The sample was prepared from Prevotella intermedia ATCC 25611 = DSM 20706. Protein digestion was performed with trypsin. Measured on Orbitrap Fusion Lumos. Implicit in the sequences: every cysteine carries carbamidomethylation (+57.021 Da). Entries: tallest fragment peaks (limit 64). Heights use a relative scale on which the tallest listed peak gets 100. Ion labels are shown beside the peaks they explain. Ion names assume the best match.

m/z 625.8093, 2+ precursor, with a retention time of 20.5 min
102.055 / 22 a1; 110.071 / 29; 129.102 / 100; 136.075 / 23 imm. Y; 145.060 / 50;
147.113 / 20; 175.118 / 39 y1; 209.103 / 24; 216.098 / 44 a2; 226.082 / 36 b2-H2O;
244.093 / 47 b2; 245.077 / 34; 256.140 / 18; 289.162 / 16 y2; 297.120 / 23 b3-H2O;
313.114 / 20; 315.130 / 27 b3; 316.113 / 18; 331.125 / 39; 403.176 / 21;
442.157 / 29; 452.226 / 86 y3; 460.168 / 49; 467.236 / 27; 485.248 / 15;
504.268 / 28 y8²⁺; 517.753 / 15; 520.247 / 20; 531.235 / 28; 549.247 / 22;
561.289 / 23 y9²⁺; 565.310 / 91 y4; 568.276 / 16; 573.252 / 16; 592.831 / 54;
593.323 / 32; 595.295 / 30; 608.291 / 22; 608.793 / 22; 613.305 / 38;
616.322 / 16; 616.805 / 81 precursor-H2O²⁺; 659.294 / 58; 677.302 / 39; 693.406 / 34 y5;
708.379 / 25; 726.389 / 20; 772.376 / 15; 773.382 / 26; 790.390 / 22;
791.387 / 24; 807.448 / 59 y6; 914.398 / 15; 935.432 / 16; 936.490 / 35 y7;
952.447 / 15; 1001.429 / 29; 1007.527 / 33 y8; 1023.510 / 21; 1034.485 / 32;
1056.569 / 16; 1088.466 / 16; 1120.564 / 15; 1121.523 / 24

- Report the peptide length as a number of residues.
  10 amino acid residues.

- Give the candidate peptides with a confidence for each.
  ENAENKIYNR
Est. probability: 99%

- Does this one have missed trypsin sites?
  Number missed: 1, directly after K6.

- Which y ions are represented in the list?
  y1, y2, y3, y4, y5, y6, y7, y8 and y9.